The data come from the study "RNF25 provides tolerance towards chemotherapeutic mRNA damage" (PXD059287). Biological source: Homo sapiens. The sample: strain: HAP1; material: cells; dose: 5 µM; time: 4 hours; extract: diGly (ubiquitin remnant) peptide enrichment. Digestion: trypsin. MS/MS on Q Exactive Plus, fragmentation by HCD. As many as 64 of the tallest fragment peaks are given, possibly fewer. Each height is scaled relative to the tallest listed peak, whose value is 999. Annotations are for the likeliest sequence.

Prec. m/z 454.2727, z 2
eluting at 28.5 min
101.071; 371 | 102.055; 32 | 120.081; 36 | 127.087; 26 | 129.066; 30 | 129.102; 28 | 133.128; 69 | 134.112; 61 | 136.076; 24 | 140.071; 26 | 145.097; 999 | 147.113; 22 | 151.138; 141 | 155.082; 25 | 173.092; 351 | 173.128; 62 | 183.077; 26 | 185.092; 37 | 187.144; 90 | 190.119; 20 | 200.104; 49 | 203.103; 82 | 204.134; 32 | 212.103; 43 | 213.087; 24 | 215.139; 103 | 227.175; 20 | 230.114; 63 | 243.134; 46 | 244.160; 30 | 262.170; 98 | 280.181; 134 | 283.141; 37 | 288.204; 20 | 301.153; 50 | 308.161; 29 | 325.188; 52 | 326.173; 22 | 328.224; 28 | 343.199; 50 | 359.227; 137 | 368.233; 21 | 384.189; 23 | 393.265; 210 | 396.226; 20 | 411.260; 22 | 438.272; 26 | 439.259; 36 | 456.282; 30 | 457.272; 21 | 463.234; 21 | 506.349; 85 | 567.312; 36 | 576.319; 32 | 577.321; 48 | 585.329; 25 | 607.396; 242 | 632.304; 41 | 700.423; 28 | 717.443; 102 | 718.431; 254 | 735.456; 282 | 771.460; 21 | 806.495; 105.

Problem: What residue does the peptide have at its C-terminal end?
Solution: Lysine, i.e. K.

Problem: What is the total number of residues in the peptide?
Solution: It has 8 residues.

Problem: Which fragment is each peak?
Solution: 151.138 is y(1)+ +K(+4); 280.181 is y(2)+ +E; 393.265 is y(3)+ +L; 506.349 is y(4)+ +I; 607.396 is y(5)+ +T; 735.456 is y(6)+ +Q; 368.233 is y(6)++; 806.495 is y(7)+ +A; 173.092 is b(2)+ +TA; 301.153 is b(3)+ +Q; 133.128 is y(1)-H2O+; 134.112 is y(1)-NH3+; 262.170 is y(2)-H2O+; 717.443 is y(6)-H2O+; 718.431 is y(6)-NH3+; 359.227 is y(6)-H2O++; 155.082 is b(2)-H2O+; 283.141 is b(3)-H2O+; 384.189 is b(4)-H2O+; 145.097 is a(2)+; 187.144 is TI-CO internal; 200.104 is AQ internal; 212.103 is QT-H2O internal; 215.139 is TI internal; 227.175 is IL internal; 230.114 is QT internal; 243.134 is LE internal; 325.188 is QTI-H2O internal; 328.224 is TIL internal; 343.199 is QTI internal; 456.282 is QTIL internal; 101.071 is Q immonium; 102.055 is E immonium

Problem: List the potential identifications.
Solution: TAQTILEK(+4)
How sure: near certain

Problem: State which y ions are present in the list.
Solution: y1, y2, y3, y4, y5, y6 and y7.